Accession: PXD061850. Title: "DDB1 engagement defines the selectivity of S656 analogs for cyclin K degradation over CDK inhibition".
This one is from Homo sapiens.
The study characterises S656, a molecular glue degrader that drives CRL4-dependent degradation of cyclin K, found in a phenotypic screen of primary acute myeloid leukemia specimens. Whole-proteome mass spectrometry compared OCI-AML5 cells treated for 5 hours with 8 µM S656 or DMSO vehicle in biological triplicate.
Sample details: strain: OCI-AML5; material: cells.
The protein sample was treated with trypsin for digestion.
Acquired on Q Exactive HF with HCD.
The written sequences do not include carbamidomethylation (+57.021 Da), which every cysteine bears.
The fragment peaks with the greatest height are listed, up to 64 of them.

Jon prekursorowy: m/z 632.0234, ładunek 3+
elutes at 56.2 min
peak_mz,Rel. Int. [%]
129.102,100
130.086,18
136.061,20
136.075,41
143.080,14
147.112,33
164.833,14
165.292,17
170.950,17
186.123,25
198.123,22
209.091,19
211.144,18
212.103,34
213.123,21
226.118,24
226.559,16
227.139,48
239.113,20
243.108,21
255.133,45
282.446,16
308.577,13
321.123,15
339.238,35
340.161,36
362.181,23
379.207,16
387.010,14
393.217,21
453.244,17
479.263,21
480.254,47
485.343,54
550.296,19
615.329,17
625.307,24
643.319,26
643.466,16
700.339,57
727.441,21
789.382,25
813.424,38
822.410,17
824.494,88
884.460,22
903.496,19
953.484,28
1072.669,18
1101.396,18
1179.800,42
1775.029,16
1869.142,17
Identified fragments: {"129.102": "y1-H2O", "130.086": "y1-NH3", "136.075": "immonium Y", "143.080": "b2", "147.112": "y1", "339.238": "int PLK", "340.161": "int PNQ", "379.207": "b4", "453.244": "int NQPL", "480.254": "b5", "485.343": "y4", "550.296": "int PNQPL", "625.307": "b6-H2O", "643.319": "b6", "700.339": "b7", "727.441": "y6", "813.424": "b8", "824.494": "y7", "884.460": "b9", "903.496": "y17-NH3²⁺", "953.484": "b10-H2O"}
Proposed peptides:
#1 AAVHTYGIASVPNQPLKK [99%]
Mass error: +0.6 ppm
Intensity explained: 52%
Bonds covered: 11 of 17
Source protein: Probable ATP-dependent RNA helicase DDX20 (DDX20, Q9UHI6)
Residues: 457-474
Taxon: Homo sapiens
Observed mass: 1893.048 Da
Residues the ladder does not order: V3-H4, S10-V11, N13-Q14, P15-K17